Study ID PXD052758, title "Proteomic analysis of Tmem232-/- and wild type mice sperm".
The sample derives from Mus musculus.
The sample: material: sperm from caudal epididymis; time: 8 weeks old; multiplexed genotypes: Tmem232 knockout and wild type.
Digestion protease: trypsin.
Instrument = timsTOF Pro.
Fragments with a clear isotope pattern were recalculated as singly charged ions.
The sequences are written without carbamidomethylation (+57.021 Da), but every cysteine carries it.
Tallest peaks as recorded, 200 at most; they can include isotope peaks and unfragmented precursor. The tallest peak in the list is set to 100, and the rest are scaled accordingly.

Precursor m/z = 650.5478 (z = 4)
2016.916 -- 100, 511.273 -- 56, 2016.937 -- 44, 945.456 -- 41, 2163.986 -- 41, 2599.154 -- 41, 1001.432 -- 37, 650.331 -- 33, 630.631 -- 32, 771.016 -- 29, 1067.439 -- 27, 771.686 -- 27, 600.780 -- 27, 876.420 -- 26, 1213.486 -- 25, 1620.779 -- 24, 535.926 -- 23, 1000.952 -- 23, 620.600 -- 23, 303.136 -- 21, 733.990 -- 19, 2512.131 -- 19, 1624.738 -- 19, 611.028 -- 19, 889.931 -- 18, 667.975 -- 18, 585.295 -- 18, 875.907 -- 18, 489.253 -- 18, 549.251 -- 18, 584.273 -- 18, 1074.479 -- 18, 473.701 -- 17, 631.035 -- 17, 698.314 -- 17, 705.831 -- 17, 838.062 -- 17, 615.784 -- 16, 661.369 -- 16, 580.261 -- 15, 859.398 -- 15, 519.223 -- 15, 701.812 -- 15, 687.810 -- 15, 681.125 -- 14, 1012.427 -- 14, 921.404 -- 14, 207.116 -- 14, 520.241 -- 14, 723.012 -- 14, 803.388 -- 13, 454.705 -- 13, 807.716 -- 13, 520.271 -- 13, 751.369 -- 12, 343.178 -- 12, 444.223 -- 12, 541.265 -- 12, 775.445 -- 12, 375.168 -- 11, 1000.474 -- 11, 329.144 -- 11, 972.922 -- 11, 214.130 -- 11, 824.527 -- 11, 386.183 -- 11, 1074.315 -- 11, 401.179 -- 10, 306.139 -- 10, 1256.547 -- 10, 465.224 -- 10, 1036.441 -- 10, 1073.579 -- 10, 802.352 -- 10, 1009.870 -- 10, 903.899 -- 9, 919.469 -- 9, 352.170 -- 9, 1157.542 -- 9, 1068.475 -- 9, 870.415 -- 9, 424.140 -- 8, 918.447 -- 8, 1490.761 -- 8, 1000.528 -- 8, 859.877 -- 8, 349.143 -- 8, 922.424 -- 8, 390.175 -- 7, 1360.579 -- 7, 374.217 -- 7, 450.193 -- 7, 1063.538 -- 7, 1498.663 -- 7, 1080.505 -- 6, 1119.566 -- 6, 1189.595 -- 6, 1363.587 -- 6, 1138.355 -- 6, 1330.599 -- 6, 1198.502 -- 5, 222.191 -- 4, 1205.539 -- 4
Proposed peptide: SGGSFFEHEGRPLCENHFHAQR
Match probability: 70%
Fragment annotation: y3 374.217 | y4 511.273 | y9 1198.502 | y13(3+) 541.265 | y14(2+) 875.907 | y14(3+) 584.273 | y16 2016.916 | y17 2163.986 | y18(3+) 771.016 | y21 2512.131 | y21(2+) 1256.547 | y21(3+) 838.062 | b18-17(2+) 1036.441 | precursor 2599.154